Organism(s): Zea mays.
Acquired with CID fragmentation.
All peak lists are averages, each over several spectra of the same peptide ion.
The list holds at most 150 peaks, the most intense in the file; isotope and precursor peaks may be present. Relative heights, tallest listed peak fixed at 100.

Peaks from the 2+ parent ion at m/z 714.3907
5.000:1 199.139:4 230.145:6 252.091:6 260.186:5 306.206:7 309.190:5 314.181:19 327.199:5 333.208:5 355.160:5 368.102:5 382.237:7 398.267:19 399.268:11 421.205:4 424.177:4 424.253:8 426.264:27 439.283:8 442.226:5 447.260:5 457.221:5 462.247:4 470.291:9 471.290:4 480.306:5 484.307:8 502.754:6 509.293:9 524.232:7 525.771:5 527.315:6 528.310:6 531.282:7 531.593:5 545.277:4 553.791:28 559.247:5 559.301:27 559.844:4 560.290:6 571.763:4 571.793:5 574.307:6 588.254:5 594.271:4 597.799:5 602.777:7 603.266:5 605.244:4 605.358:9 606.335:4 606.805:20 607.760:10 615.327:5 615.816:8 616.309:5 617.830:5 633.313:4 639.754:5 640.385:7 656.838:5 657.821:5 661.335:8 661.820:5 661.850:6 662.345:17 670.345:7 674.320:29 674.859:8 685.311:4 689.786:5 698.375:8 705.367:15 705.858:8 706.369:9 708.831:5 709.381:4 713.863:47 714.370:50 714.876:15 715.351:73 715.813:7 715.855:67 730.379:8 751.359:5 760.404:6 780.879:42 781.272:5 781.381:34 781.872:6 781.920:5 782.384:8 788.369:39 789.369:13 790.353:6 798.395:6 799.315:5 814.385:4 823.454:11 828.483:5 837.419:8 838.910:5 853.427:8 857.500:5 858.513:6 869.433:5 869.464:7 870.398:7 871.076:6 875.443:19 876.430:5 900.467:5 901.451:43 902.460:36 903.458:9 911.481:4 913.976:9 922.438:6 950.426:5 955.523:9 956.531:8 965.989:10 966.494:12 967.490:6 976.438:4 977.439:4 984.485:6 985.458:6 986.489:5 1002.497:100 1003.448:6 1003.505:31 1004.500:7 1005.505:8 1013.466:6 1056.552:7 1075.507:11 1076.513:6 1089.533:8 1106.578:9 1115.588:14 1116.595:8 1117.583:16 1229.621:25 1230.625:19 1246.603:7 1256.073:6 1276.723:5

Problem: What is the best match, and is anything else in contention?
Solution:
1. VVNITINDPESVK [99%]

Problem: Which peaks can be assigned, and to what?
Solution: 333.208 (y3), 462.247 (y4), 559.301 (y5), 674.320 (y6), 788.369 (y7), 901.451 (y8), 1002.497 (y9), 1115.588 (y10), 1229.621 (y11), 615.327 (y11++), 199.139 (b2), 426.264 (b4), 527.315 (b5), 640.385 (b6), 869.464 (b8), 442.226 (y8-H2O++), 984.485 (y9-H2O), 985.458 (y9-NH3), 606.805 (y11-NH3++), 509.293 (b5-H2O), 398.267 (a4), 705.367 (precursor-H2O++), 705.858 (precursor-NH3++), 327.199 (internal VNI), 706.369 (precursor-NH3++ iso1), 789.369 (y7 iso1), 902.460 (y8 iso1), 903.458 (y8 iso2), 1003.505 (y9 iso1), 1004.500 (y9 iso2), 1005.505 (y9 iso3), 1116.595 (y10 iso1), 1230.625 (y11 iso1)